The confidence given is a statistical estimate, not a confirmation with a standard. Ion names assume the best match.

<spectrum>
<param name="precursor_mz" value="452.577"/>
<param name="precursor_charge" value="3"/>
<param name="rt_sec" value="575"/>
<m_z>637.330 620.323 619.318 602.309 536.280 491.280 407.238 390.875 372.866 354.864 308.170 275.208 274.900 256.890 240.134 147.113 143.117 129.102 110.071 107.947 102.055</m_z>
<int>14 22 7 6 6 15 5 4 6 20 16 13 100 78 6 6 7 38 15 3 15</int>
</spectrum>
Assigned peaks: y1 +K (147.11), y2 +K (275.21), y4 +SE (491.28), y5 +E (620.32), b3 +GIH (308.17), b4 +V (407.24), b5 +E (536.28), b6 +T (637.33), y1-H2O (129.10), y5-H2O (602.31), b6-H2O (619.32), a2 (143.12), imm E (102.06), imm H (110.07)
Sequence: GIHVETVESEKK
Confidence in the match: 0.99
Share of listed intensity explained: 46% | Bonds covered: 8 of 11 | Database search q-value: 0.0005 | Neutral mass: 1354.709 Da | Order not shown by the fragments: G1-H3, S9-E10

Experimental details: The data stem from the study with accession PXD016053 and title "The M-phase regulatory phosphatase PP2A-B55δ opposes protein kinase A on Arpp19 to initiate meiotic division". The sample analysed here came from Xenopus laevis. Enzyme: trypsin. The instrument used was Q Exactive Plus.